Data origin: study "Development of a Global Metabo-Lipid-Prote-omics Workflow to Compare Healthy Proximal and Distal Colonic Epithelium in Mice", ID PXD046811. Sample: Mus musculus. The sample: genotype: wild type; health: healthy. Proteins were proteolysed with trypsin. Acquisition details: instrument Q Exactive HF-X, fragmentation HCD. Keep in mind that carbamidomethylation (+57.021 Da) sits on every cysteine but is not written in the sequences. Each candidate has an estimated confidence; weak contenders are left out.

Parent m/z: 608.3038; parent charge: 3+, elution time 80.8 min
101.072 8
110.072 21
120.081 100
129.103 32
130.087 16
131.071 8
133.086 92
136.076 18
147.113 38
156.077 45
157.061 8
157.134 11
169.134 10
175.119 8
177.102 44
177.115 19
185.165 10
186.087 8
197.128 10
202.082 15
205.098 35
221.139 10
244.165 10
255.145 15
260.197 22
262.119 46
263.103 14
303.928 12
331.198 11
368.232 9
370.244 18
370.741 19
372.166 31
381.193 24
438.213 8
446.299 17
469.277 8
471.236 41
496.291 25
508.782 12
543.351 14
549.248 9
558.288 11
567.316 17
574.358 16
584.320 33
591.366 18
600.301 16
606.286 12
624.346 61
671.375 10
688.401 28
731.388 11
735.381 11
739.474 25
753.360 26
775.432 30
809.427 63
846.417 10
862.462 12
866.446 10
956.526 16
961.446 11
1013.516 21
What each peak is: y_1 147.113 | y_2 260.197 | y_4 446.299 | y_5 574.358 | y_6 688.401 | y_7 775.432 | y_8 862.462 | b_3 372.166 | b_4 471.236 | b_5 584.320 | b_6 731.388 | b_7 846.417 | b_8 961.446 | y_1-H2O 129.103 | y_1-NH3 130.087 | y_6-NH3 671.375 | imm. Q 101.072 | imm. H 110.072 | imm. F 120.081
Possible identities:
* SFHVIFDDSSNQSVLK (99%)
Calculated mass: 1821.8897 Da
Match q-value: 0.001
Organism: Mus musculus
Peptide ends: one end was not made by the enzyme